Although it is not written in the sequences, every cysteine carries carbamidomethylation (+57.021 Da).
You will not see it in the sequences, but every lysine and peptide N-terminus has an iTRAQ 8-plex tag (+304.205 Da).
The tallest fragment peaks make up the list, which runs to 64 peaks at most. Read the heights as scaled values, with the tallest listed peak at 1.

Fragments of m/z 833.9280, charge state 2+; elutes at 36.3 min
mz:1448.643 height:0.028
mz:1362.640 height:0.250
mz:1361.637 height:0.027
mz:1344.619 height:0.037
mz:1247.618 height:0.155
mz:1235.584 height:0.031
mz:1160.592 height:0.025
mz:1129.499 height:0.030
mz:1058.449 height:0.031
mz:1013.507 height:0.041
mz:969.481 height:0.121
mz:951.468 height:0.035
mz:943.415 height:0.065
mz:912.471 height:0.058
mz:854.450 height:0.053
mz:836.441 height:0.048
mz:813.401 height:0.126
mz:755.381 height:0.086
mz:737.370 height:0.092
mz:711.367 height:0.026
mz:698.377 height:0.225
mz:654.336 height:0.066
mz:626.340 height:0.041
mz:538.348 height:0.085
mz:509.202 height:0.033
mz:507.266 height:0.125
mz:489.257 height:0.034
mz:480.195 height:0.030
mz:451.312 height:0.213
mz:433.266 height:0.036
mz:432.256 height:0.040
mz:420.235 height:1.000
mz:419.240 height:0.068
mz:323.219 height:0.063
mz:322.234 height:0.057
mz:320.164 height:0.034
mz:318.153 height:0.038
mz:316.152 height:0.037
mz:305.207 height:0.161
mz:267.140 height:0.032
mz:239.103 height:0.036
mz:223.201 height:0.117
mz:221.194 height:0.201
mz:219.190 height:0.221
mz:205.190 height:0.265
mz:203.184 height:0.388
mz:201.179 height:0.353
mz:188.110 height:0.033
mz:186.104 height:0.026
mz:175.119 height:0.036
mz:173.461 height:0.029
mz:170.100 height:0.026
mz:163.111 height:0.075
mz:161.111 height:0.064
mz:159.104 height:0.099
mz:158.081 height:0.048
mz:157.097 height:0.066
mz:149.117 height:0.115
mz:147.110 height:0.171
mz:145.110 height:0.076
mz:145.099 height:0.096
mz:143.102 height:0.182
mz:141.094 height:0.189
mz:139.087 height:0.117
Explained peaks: 451.31 y1 +K | 538.35 y2 +S | 698.38 y3 +C | 813.40 y4 +D | 912.47 y5 +V | 1013.51 y6 +T | 1160.59 y7 +F | 1247.62 y8 +S | 420.24 b1 +N[+0.9840] | 507.27 b2 +S | 654.34 b3 +F | 755.38 b4 +T | 854.45 b5 +V | 969.48 b6 +D | 1129.50 b7 +C | 489.26 b2-H2O | 737.37 b4-H2O | 836.44 b5-H2O | 951.47 b6-H2O | 626.34 a3
Leading candidate: N[+0.9840]SFTVDCSK
Assignment confidence: very strong, 99%
Modifications: deamidation on N1
Mass error: -4.7 ppm
Backbone bonds with an ion: 8 of 8
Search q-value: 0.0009
Neutral mass: 1665.841 Da
Residues whose order the peaks leave open: none

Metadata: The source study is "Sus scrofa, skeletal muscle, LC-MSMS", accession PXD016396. Derived from Sus scrofa domesticus. Sample details: run type: fraction series; strain: Duroc x Landrace x Large White crossbred; material: longissimus dorsi skeletal muscle; multiplexed diets: control (1.31% lysine), lysine deficiency (0.83% lysine), lysine rescue, pooled reference; fraction: 8. Digestion enzyme: trypsin. The fragmentation method was HCD, and the measurements were made on Orbitrap Fusion.